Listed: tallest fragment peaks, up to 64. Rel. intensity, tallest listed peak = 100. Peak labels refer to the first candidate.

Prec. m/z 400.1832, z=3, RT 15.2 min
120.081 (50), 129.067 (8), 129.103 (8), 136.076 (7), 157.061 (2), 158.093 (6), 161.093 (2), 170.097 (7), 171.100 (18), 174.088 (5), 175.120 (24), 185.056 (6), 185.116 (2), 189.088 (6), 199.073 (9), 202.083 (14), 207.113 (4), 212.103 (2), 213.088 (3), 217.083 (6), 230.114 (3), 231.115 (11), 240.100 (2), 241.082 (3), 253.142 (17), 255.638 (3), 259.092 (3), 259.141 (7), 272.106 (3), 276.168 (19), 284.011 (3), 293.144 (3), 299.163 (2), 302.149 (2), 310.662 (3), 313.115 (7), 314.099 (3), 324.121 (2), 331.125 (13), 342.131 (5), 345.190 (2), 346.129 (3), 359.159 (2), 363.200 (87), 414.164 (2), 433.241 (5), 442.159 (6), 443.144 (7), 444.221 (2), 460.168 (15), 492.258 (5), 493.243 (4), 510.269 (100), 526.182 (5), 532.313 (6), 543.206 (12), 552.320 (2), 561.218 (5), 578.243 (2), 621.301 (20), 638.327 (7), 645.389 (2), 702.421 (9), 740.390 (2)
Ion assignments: 175.120: y1, 276.168: y2, 363.200: y3, 510.269: y4, 255.638: y4²⁺, 638.327: y5, 202.083: b2, 331.125: b3, 460.168: b4, 561.218: b5, 158.093: y1-NH3, 259.141: y2-NH3, 345.190: y3-H2O, 492.258: y4-H2O, 493.243: y4-NH3, 621.301: y5-NH3, 310.662: y5-H2O²⁺, 185.056: b2-NH3, 313.115: b3-H2O, 314.099: b3-NH3, 442.159: b4-H2O, 443.144: b4-NH3, 543.206: b5-H2O, 174.088: a2, 161.093: int. ST-CO, 189.088: int. ST, 199.073: int. SE-H2O, 212.103: int. TQ-H2O, 217.083: int. SE, 230.114: int. TQ, 241.082: int. EE-H2O, 259.092: int. EE, 359.159: int. ETQ, 120.081: imm F
Suggested sequence: NSEETQFSTR
Confidence in the match: 99%
Modified residues: none
Formula: C48H75N15O21
Calculated mass: 1197.5262 Da
Mass error: +1.3 ppm
Intensity explained: 75%
Backbone bonds with an ion: 8 of 9
Taxon: Homo sapiens
Precursor neutral mass: 1197.528 Da

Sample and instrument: Material from Homo sapiens was analysed. The peptides result from digestion with trypsin. Fragmentation method: HCD.